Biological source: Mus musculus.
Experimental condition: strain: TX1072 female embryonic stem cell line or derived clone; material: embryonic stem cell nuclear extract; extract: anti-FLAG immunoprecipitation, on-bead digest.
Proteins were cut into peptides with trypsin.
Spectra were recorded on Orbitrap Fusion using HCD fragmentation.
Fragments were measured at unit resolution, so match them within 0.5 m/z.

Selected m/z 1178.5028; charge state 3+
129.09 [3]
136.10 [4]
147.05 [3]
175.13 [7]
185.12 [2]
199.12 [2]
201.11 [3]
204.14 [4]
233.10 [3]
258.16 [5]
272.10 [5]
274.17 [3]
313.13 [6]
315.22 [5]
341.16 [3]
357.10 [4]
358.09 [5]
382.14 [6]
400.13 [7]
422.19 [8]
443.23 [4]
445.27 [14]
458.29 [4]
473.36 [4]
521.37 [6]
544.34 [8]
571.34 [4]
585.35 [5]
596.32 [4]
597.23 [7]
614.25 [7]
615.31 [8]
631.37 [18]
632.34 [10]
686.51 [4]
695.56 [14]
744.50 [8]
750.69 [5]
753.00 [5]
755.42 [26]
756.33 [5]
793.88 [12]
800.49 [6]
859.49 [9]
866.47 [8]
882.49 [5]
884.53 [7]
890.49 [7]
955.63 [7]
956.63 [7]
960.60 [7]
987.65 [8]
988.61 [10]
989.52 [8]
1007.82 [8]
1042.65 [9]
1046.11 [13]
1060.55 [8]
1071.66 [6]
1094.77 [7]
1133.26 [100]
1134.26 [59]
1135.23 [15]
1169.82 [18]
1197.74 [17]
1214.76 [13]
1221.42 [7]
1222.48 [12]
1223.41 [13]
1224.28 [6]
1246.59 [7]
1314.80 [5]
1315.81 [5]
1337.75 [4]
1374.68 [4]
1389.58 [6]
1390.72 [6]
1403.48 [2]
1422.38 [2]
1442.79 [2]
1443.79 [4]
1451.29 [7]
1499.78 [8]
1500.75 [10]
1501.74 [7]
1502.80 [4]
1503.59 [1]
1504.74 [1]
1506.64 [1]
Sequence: QGSGSSQPMEVQEGYGFGSDDPYSSAEPHVSGMK as its M+1 isotope
Estimated probability: 0.85
Competing matches: n/a
Molecular formula: C148H218N40O57S2 | Monoisotopic mass: 3531.4831 Da | Bond coverage: 12 of 33 | Taxon: Mus musculus | Neutral mass: 3532.487 Da (M+1 peak)
Peak labels: 147.05 -> y1 +K | 422.19 -> y4 +SGM | 521.37 -> y5 +V | 755.42 -> y7 +PH | 884.53 -> y8 +E | 955.63 -> y9 +A | 1042.65 -> y10 +S | 695.56 -> y13²⁺ +PYS | 882.49 -> y17²⁺ | 1094.77 -> y21²⁺ | 1223.41 -> y23²⁺ +QE | 1451.29 -> y27²⁺ | 866.47 -> y8-H2O | 313.13 -> b4-NH3 | 614.25 -> b7-H2O | 615.31 -> b7-NH3 | 1060.55 -> a11 | 136.10 -> imm Y | 756.33 -> y7 M+1